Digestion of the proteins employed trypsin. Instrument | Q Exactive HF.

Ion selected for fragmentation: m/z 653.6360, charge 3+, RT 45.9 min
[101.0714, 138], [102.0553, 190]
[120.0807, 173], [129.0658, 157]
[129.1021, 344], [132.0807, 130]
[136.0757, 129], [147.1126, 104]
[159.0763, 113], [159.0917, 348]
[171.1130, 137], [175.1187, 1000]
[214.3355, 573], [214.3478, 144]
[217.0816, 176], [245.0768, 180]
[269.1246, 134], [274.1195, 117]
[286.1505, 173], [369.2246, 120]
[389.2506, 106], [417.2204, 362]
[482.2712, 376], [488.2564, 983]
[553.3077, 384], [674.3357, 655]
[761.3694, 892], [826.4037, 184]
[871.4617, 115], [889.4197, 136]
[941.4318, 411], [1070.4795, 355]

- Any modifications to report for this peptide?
  Yes, the following: deamidation on N8.

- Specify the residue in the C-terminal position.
  Arginine, R.

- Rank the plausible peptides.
  ERPVATGN[+0.9840]DEQSWAQNR
Conf.: probable

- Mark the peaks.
  y1 = 175.1187 | y3 = 417.2204 | y4 = 488.2564 | y5 = 674.3357 | y6 = 761.3694 | y7 = 889.4197 | b2 = 286.1505 | b4 = 482.2712 | b5 = 553.3077 | b8 = 826.4037 | b9 = 941.4318 | b10 = 1070.4795 | b2-17 = 269.1246 | a1 = 102.0553 | TG internal = 159.0763 | VA internal = 171.1130 | DE-28 internal = 217.0816 | DE internal = 245.0768 | SW internal = 274.1195 | immonium Q = 101.0714 | immonium W = 159.0917

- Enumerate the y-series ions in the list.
  y1, y3, y4, y5, y6 and y7.

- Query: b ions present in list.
  b2, b4, b5, b8, b9 and b10.